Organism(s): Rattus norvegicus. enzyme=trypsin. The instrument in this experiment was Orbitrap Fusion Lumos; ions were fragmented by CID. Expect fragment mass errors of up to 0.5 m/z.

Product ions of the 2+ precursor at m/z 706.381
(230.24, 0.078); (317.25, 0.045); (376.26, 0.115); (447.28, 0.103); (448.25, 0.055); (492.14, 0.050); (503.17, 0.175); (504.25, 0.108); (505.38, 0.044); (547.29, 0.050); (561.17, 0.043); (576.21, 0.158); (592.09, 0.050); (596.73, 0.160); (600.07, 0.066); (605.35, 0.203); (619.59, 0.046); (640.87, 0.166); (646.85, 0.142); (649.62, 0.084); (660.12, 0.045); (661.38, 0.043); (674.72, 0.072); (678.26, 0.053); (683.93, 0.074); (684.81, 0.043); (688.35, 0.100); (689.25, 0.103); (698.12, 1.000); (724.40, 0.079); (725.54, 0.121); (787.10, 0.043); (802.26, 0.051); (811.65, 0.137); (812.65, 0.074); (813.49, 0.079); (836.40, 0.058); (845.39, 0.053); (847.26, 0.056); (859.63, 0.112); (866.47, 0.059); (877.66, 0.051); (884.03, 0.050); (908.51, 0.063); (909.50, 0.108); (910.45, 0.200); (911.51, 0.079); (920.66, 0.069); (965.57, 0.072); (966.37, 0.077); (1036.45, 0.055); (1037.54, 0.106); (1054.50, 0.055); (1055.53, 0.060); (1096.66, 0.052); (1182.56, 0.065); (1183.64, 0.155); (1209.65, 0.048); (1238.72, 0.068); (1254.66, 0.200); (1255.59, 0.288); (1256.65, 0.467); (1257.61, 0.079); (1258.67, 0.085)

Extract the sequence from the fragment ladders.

With m/z 706.381 and charge 2+, the precursor has a neutral mass of 1410.747 Da.

For the y series, read from the C-terminus and start from water plus a proton (19.018):
y1 376.26: +357.24 = K(+229.16)
y2 447.28: +71.02 = A
y 724.40: +277.12 = a gap that could be N + Y
y 909.50: +185.10 = a gap that could be A + N, or G + Q
From the final y ion to the whole peptide (MH+): 502.25 = a gap that could be C(+57.02) + L/I, or S + W, after taking off the terminal +229.16

Here is the b series, read from the N-terminus and starting from a proton (1.007):
b1 317.25: +316.24 = S with the terminal +229.16
b 503.17: +185.92 = a gap that could be W, or A + D, or E + G, or S + V
b 688.35: +185.18 = a gap that could be A + N, or G + Q
b 802.26: +113.91 = maybe N, or G + G
b 965.57: +163.31 = Y
b 1036.45: +70.88 = A
End of the b ladder to MH+ - H2O: 357.29 = K(+229.16)

Result: (tmt)-S[gap 185.92][gap 185.18][gap 113.91]YAK(tmt), incomplete where a mass is shown.

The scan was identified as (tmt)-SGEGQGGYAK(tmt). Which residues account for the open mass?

Gap 185.92 -> GE (186.064)
Gap 185.18 -> GQ (185.080)
Gap 113.91 -> GG (114.043)
Its calculated mass is 1410.751 Da, and the precursor gives 1410.747.

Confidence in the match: high
Peaks accounted for: 376.26 -> y1, 447.28 -> y2, 724.40 -> y5, 909.50 -> y7, 317.25 -> b1, 503.17 -> b3, 688.35 -> b5, 802.26 -> b7, 965.57 -> b8, 1036.45 -> b9